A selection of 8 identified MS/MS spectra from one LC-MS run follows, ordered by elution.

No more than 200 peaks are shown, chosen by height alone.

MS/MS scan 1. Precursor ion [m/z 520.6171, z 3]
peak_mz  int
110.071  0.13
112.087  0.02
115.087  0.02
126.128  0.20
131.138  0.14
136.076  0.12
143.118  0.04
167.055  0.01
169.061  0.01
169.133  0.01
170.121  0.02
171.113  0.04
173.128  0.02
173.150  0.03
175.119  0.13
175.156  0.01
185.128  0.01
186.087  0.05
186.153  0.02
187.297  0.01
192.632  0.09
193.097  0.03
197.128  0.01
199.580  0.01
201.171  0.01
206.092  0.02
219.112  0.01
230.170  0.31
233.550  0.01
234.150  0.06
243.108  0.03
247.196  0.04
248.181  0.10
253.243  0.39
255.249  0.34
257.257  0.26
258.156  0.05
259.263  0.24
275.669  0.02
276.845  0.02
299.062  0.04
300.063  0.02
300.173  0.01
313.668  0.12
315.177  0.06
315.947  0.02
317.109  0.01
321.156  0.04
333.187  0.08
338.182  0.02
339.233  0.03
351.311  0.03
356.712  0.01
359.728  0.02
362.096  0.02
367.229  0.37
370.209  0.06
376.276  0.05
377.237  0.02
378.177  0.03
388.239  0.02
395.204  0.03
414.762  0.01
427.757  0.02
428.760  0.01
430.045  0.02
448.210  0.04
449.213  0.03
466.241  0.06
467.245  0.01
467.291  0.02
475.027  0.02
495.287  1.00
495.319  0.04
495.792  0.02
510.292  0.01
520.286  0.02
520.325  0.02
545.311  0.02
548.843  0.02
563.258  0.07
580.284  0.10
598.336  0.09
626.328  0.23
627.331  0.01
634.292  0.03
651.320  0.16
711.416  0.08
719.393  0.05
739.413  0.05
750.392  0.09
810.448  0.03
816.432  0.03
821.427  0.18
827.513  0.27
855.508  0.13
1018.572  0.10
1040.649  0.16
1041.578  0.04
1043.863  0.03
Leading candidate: [TMT6plex]-HQMIAVANAGYR (0.99)
Intensity explained: 55% | Cleavages seen: 11 of 11 | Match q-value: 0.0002 | Protein match: AB hydrolase-1 domain-containing protein (KIW84_057505, A0A9D4X193) | Residues: 43-54 | Order not fixed by the main ion series: none
Fragment assignments:
mz,ion
495.287,b2
367.229,b1
230.170,tag ion
626.328,b3
126.128,reporter ion
821.427,y8
651.320,y6
131.138,reporter ion
175.119,y1
110.071,imm H
313.668,b3^2
136.076,imm Y
580.284,y5
750.392,y7
598.336,a3
711.416,a4
563.258,y5-NH3
466.241,y4
370.209,b4^2
186.087,internal-AN
739.413,b4
321.156,y2-NH3
171.113,internal-AV
143.118,internal-AV-CO
339.233,a1
810.448,b5
378.177,y3-NH3
243.108,internal-NAG
395.204,y3
634.292,y6-NH3
338.182,y2
467.291,a2
112.087,imm R-NH3
185.128,internal-IA
467.245,y4 isotope
627.331,b3 isotope

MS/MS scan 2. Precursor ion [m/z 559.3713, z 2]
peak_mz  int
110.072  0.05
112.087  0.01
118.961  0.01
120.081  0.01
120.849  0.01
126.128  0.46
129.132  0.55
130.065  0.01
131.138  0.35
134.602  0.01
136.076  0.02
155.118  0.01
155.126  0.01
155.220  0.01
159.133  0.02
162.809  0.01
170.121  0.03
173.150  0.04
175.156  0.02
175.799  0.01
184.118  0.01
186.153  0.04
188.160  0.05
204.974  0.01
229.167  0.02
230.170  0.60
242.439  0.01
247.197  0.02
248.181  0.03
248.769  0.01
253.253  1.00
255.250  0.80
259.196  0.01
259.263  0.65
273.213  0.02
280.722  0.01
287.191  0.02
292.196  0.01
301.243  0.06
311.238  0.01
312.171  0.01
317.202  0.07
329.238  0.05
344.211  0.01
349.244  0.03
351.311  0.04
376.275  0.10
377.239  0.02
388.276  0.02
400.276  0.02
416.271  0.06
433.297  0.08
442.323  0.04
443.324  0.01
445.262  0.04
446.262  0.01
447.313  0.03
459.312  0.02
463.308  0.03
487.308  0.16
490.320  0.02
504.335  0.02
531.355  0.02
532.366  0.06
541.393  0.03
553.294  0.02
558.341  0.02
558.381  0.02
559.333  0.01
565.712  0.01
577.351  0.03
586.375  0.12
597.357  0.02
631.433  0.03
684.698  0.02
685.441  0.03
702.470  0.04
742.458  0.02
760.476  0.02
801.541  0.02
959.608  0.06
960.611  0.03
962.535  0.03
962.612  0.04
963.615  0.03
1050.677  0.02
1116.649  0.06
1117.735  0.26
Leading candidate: [TMT6plex]-SVAVVGK[TMT6plex] (0.99)
Intensity explained: 44% | Cleavages seen: 6 of 6 | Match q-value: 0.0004 | Protein match: High mobility group (KIW84_024325, A0A9D5BC79) | Residues: 64-70 | Order not fixed by the main ion series: none
Fragment assignments:
mz,ion
230.170,tag ion
129.132,reporter ion
126.128,reporter ion
131.138,reporter ion
1117.735,p
487.308,b3
586.375,b4
376.275,y1
433.297,y2
317.202,b1
532.366,y3
416.271,b2
702.470,y5
685.441,b5
631.433,y4
801.541,y6
558.381,a4
388.276,a2
742.458,b6
459.312,a3

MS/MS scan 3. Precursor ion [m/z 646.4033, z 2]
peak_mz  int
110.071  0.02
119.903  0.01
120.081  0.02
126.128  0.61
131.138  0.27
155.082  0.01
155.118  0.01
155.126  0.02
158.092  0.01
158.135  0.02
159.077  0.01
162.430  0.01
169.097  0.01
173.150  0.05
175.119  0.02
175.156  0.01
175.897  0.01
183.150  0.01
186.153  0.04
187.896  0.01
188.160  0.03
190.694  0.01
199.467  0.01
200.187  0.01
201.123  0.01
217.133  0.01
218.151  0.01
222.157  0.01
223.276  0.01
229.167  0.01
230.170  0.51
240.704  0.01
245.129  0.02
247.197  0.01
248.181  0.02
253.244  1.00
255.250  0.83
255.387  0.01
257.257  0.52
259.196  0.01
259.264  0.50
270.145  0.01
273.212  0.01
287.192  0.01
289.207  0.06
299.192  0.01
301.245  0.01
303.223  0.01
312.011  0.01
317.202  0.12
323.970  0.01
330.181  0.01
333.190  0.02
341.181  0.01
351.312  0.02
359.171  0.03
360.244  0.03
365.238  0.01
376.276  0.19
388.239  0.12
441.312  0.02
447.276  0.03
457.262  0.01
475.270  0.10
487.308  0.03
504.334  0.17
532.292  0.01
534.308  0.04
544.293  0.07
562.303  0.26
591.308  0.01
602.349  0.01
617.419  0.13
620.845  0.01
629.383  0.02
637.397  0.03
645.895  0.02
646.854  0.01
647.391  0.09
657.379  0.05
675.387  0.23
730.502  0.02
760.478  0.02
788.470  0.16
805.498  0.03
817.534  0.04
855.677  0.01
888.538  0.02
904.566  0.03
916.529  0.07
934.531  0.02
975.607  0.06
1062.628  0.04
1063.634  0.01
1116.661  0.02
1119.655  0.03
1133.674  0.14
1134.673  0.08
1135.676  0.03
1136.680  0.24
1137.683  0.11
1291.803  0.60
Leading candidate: [TMT6plex]-SASSLLQK[TMT6plex] (0.99)
Intensity explained: 49% | Cleavages seen: 7 of 7 | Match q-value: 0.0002 | Protein match: Uncharacterized protein (KIW84_041558, A0A9D4XBU1) | Residues: 4-11 | Order not fixed by the main ion series: none
Fragment assignments:
mz,ion
126.128,reporter ion
1291.803,p
230.170,tag ion
131.138,reporter ion
562.303,b4
675.387,b5
376.276,y1
504.334,y2
788.470,b6
617.419,y3
317.202,b1
388.239,b2
475.270,b3
647.391,a5
544.293,b4-H2O
916.529,b7
289.207,a1
975.607,y7
657.379,b5-H2O
534.308,a4
817.534,y5
637.397,p-H2O^2
447.276,a3
904.566,y6
360.244,a2
487.308,y2-NH3
730.502,y4
760.478,a6
888.538,a7
457.262,b3-H2O

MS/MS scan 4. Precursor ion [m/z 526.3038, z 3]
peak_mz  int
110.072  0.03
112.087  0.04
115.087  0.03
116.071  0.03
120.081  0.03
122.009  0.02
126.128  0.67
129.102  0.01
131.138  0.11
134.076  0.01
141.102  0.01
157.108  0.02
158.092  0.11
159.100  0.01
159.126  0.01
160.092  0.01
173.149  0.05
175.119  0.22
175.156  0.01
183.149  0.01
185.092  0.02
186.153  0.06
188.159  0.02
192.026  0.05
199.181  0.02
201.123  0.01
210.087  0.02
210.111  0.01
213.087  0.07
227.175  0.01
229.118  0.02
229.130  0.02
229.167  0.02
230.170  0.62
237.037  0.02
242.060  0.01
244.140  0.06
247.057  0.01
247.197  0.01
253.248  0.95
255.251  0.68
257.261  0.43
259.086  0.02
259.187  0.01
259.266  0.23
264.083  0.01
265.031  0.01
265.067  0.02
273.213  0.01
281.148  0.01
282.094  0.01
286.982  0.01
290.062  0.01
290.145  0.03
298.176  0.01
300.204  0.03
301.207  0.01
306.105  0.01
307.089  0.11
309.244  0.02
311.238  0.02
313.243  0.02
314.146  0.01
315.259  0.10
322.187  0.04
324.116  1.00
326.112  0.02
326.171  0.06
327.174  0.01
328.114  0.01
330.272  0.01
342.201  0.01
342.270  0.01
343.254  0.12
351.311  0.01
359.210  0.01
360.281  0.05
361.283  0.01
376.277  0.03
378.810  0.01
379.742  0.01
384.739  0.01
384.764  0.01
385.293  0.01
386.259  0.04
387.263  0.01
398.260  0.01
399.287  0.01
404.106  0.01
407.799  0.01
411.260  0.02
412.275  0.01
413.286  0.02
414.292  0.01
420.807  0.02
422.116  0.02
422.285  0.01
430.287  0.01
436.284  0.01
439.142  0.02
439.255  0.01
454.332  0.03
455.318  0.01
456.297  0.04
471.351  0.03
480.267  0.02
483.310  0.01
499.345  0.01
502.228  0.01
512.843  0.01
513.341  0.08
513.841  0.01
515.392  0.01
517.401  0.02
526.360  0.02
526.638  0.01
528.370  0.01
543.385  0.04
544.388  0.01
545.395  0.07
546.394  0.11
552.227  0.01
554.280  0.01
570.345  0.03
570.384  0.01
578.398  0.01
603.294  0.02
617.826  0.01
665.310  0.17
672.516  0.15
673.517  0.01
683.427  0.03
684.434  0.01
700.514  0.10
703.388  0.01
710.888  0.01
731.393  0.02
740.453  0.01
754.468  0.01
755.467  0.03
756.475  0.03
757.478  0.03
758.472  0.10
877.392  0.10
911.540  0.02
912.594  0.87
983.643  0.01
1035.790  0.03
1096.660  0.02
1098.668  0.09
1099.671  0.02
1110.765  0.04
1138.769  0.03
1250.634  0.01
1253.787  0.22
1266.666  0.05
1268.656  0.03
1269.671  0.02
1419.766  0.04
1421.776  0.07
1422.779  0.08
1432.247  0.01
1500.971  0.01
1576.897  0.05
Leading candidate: [+229.1629]-LK[+229.1629]PDLIDC[+45.9877]R (0.90)
Protein match: Aminopeptidase (KIW84_051242, A0A9D4WJM1) | Residues: 75-83
Fragment assignments:
mz,ion
324.116,y2
912.594,b4
126.128,reporter ion
230.170,tag ion
1253.787,b7
175.119,y1
665.310,y5
672.516,a2
343.254,b1
158.092,y1-NH3
131.138,reporter ion
307.089,y2-NH3
315.259,a1
877.392,y7
700.514,b2
513.341,b5^2
326.171,internal-PDL
1576.897,p
112.087,imm R-NH3
1110.765,a6
683.427,internal-K[+229.1629]PDL
570.345,internal-K[+229.1629]PD
1138.769,b6
422.116,y3-NH3
439.142,y3
157.108,y1-H2O
552.227,y4
342.201,internal-DLI
554.280,internal-PDLID
439.255,internal-PDLI
617.826,y8^2
399.287,b3^2
306.105,y2-H2O
673.517,a2 isotope
513.841,b5^2 isotope
327.174,internal-PDL isotope
684.434,internal-K[+229.1629]PDL isotope

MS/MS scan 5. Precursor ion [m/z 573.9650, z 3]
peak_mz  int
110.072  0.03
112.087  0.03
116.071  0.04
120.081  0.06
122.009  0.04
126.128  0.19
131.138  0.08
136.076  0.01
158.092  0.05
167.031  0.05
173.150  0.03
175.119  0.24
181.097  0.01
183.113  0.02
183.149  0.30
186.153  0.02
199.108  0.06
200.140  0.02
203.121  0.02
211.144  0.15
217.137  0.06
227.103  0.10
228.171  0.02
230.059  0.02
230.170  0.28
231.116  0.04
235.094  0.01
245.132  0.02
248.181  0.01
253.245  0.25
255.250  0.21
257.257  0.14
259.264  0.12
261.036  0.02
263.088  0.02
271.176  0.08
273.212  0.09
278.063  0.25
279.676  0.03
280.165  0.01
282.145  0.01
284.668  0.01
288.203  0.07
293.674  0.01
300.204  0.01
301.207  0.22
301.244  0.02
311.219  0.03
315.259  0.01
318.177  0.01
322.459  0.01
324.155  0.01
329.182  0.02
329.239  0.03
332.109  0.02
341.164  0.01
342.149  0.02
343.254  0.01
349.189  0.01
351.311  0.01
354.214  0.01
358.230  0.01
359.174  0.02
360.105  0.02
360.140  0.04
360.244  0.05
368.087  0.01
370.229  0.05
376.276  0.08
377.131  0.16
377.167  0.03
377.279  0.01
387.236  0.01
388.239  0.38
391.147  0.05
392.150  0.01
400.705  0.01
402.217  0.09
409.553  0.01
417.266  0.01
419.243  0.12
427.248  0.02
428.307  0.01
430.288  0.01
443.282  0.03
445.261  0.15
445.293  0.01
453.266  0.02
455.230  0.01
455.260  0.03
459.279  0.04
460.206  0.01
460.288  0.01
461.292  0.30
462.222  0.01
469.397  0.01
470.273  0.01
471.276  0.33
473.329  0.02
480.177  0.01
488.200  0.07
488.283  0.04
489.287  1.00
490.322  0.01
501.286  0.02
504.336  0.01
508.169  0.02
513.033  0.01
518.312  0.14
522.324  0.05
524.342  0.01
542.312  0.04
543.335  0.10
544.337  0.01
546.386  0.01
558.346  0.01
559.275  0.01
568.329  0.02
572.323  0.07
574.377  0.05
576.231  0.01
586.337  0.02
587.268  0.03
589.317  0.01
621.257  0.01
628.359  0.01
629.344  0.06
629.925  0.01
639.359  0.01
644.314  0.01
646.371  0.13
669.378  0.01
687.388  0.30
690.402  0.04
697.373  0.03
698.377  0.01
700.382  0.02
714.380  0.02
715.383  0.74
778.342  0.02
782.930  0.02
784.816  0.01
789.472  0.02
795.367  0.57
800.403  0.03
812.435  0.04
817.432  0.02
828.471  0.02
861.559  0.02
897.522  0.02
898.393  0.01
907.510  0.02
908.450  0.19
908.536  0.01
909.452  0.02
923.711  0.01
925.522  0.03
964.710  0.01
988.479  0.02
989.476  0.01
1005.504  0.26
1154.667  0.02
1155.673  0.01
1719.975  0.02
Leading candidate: [+229.1629]-ASTPEPLC[+45.9877]QVMLR (0.90)
Protein match: Lactoylglutathione lyase (KIW84_014886, A0A9D5BP87) | Residues: 146-158
Fragment assignments:
mz,ion
489.287,b3
715.383,b5
795.367,y6
388.239,b2
471.276,b3-H2O
461.292,a3
183.149,internal-PL-CO
687.388,a5
230.170,tag ion
1005.504,y8
278.063,internal-C[+45.9877]Q
175.119,y1
301.207,b1
908.450,y7
126.128,reporter ion
377.131,internal-C[+45.9877]QV
211.144,internal-PL
518.312,y4
646.371,y5
419.243,y3
227.103,internal-PE
273.212,a1
402.217,y3-NH3
271.176,y2-NH3
131.138,reporter ion
488.200,internal-PLC[+45.9877]Q
288.203,y2
629.344,y5-NH3
217.137,internal-ML-CO
199.108,internal-TP
360.244,a2
370.229,b2-H2O
391.147,internal-LC[+45.9877]Q
158.092,y1-NH3
360.140,internal-PLC[+45.9877]
812.435,b6
231.116,internal-VM
697.373,b5-H2O
925.522,b7
112.087,imm R-NH3
587.268,internal-PLC[+45.9877]QV
359.174,internal-QVM
245.132,internal-ML
988.479,y8-NH3
203.121,internal-VM-CO
568.329,b4-H2O
778.342,y6-NH3
907.510,b7-H2O
897.522,a7
586.337,b4
909.452,y7 isotope
263.088,internal-LC[+45.9877]
508.169,internal-C[+45.9877]QVM
501.286,y4-NH3
235.094,internal-LC[+45.9877]-CO
324.155,internal-PEP
181.097,internal-TP-H2O
558.346,a4
698.377,b5-H2O isotope
392.150,internal-LC[+45.9877]Q isotope
989.476,y8-NH3 isotope

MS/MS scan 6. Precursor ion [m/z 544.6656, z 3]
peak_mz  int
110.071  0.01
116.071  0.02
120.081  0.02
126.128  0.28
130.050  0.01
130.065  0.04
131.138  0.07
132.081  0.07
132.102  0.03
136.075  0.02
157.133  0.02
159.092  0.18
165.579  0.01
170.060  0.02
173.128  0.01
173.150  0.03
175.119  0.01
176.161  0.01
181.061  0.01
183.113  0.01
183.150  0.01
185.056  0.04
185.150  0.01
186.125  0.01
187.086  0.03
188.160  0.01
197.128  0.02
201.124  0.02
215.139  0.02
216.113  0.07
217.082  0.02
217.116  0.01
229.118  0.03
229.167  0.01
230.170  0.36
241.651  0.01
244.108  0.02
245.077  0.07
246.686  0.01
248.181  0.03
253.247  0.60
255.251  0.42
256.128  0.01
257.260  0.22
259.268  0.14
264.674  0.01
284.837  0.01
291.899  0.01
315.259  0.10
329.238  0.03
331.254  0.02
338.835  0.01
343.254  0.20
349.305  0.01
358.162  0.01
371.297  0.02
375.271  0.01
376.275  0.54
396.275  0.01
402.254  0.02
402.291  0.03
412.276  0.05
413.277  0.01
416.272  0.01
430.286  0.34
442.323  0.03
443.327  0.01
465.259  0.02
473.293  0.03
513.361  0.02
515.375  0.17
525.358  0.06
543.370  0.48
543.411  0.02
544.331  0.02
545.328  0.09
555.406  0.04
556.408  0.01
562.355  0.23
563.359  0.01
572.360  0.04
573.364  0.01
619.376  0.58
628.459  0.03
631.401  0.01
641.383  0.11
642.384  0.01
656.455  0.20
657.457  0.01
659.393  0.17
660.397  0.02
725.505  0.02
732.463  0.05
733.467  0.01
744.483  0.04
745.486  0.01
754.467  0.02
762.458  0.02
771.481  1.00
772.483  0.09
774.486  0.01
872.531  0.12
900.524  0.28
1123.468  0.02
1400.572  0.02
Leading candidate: [TMT6plex]-LSLLDEIGWK[TMT6plex] (0.99)
Intensity explained: 61% | Cleavages seen: 8 of 9 | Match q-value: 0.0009 | Protein match: tripeptidyl-peptidase II (KIW84_012936, A0A9D5BIU3) | Residues: 1308-1317 | Order not fixed by the main ion series: none
Fragment assignments:
mz,ion
771.481,b5
619.376,y3
376.275,y1
230.170,tag ion
430.286,b2
900.524,b6
126.128,reporter ion
562.355,y2
656.455,b4
343.254,b1
159.092,imm W
515.375,a3
872.531,a6
315.259,a1
772.483,b5 isotope
131.138,reporter ion
245.077,internal-DE
216.113,internal-GW-CO
525.358,b3-H2O
732.463,y4
412.276,b2-H2O
628.459,a4
229.118,internal-LD
402.291,a2
201.124,internal-SL
217.082,internal-DE-CO
244.108,internal-GW
173.128,internal-SL-CO
358.162,internal-LDE
657.457,b4 isotope
563.359,y2 isotope
183.113,internal-SL-H2O
733.467,y4 isotope
217.116,internal-GW-CO isotope
413.277,b2-H2O isotope

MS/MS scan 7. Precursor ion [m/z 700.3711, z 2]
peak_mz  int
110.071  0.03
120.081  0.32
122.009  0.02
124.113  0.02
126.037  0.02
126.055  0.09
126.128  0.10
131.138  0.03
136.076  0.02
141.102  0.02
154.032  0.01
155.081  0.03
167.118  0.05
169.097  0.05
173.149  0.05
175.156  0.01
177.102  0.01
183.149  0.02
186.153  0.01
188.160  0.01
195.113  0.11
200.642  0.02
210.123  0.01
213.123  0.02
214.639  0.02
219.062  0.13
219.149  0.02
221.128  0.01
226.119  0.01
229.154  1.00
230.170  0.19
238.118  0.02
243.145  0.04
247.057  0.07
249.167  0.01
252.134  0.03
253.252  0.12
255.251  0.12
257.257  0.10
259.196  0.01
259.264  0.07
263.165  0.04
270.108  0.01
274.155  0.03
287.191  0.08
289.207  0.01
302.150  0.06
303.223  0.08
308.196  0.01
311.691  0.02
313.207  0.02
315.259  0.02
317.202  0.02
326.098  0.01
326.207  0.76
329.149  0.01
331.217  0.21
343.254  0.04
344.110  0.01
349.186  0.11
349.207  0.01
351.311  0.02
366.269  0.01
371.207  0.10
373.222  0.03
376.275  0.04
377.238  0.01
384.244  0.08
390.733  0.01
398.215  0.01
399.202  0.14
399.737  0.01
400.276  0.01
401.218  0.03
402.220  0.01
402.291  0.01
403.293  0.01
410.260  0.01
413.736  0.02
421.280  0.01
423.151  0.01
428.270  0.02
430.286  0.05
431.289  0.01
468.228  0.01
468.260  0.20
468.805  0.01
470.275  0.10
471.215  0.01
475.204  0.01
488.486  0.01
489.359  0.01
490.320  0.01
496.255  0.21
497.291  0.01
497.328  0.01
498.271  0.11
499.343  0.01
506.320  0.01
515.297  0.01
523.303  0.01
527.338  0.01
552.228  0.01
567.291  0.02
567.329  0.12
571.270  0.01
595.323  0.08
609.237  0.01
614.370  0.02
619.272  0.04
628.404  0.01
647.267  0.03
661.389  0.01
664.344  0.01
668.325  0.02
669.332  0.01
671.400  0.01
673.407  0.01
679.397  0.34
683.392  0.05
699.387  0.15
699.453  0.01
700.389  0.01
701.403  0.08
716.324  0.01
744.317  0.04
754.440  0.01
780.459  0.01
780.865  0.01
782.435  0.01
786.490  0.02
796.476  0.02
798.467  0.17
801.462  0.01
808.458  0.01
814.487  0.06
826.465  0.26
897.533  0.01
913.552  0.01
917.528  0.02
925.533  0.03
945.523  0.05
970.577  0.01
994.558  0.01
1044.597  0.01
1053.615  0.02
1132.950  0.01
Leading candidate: [+229.1629]-TPPPGFVC[+45.9877]PPL (0.90)
Protein match: Bifunctional inhibitor/plant lipid transfer protein/seed storage helical domain-containing protein (KIW84_042171, A0A9D4XEM2) | Residues: 172-182
Fragment assignments:
mz,ion
229.154,y2
326.207,y3
679.397,b5
120.081,imm F
826.465,b6
496.255,internal-PPPGF
331.217,b1
230.170,tag ion
798.467,a6
399.202,internal-PPGF
219.062,internal-C[+45.9877]P-CO
349.186,internal-PPPG
195.113,internal-PP
498.271,internal-PPGFV
126.128,reporter ion
595.323,internal-PPPGFV
303.223,a1
247.057,internal-C[+45.9877]P
302.150,internal-PGF
167.118,internal-PP-CO
131.138,reporter ion
252.134,internal-PPG
925.533,b7
401.218,internal-PGFV
155.081,internal-PG
647.267,internal-PPGFVC[+45.9877]
428.270,b2
897.533,a7
410.260,b2-H2O
308.196,y3-H2O
344.110,internal-C[+45.9877]PP
497.328,a3
400.276,a2
808.458,b6-H2O
475.204,y4
661.389,b5-H2O
402.220,internal-PGFV isotope

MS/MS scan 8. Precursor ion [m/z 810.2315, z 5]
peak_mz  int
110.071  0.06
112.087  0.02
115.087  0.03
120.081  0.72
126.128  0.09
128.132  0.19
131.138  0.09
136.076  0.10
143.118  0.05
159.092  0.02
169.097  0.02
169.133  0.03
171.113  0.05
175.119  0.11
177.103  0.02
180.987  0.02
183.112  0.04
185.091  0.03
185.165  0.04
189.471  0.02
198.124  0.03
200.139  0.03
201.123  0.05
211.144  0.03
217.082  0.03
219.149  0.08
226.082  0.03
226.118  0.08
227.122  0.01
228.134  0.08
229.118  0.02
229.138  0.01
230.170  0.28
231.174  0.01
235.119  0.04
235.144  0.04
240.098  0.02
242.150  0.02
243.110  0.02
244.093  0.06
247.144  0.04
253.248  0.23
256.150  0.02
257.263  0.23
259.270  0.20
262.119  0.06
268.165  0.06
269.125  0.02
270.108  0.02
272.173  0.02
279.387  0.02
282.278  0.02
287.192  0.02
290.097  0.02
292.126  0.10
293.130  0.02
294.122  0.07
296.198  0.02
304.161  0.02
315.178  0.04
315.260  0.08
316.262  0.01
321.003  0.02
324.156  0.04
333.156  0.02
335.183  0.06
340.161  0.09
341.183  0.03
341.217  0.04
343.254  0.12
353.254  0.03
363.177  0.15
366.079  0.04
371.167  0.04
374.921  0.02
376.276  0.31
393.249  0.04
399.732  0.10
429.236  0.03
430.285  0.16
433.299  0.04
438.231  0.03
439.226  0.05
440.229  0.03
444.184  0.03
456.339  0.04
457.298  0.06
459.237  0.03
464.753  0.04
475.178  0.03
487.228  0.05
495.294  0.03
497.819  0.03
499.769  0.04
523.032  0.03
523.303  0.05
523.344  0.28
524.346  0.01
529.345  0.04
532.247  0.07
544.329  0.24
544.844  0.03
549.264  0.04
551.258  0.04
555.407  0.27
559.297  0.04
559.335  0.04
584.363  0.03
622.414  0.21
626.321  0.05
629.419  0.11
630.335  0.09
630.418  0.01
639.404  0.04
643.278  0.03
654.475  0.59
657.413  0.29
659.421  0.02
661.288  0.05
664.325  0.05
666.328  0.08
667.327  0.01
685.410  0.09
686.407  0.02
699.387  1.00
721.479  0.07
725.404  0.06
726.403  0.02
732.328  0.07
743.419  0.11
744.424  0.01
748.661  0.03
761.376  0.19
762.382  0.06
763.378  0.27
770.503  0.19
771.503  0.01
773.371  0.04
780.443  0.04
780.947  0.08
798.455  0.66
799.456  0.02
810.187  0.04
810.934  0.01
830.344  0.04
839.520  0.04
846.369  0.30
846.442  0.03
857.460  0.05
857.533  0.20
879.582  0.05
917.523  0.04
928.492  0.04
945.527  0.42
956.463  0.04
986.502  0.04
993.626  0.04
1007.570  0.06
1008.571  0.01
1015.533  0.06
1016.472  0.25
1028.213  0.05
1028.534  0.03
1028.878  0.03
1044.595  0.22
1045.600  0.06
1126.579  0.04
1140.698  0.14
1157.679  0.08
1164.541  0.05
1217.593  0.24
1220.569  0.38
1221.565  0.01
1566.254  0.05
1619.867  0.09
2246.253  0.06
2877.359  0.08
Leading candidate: [TMT6plex]-LSPGDVFVIPAGHPVAINASSDLNLIGFGINAENNER (0.90)
Intensity explained: 41% | Cleavages seen: 17 of 36 | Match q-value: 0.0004 | Order not fixed by the main ion series: P3-G4, P10-N18, A19-I26, G27-F28, G29-I30
Fragment assignments:
mz,ion
699.387,b5
120.081,imm F
798.455,b6
945.527,b7
1220.569,y11
846.369,y7
230.170,tag ion
1016.472,y9
1044.595,b8
128.132,reporter ion
430.285,b2
363.177,internal-PAGH
343.254,b1
175.119,y1
126.128,reporter ion
131.138,reporter ion
226.118,internal-PAG
315.260,a1
1157.679,b9
732.328,y6
532.247,y4
1045.600,b8 isotope
268.165,internal-PVA
110.071,imm H
1007.570,b18^2
262.119,internal-GFG
661.288,y5
917.523,a7
780.443,b6-H2O
559.297,internal-PAGHPV
341.217,internal-LNL
584.363,b4
643.278,y5-H2O
495.294,internal-PVAIN
799.456,b6 isotope
270.108,internal-PGD
112.087,imm R-NH3
290.097,internal-SSD
304.161,y2
227.122,internal-PAG isotope
231.174,tag ion isotope
316.262,a1 isotope
1221.565,y11 isotope

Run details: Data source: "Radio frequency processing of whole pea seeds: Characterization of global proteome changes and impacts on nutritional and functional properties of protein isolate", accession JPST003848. The analysed material came from Lathyrus oleraceus subsp. oleraceus. Conditions of this sample: material: seed protein isolate. Proteins were proteolysed with trypsin. The data come from Q Exactive.